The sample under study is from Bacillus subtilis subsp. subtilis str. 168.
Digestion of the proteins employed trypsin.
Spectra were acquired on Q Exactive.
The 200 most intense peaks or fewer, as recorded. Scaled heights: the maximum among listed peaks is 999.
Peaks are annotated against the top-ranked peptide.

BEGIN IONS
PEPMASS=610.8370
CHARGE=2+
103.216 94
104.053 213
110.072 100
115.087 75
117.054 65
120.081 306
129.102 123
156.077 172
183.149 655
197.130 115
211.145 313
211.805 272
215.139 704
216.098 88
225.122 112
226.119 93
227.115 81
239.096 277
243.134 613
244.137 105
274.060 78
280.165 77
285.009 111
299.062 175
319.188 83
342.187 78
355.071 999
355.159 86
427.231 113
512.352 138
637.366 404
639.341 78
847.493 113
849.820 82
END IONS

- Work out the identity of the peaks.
  * 215.139 = a2
* 243.134 = b2
* 637.366 = y6
* 104.053 = Imm-M
* 156.077 = y1
* 427.231 = y4
* 847.493 = y8
* 225.122 = b2-H2O
* 244.137 = b2 13C
* 110.072 = Imm-H
* 319.188 = y6^2+
* 227.115 = y2
* 342.187 = int. LMP

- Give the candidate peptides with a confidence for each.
  ELMPLPISLAH (99%)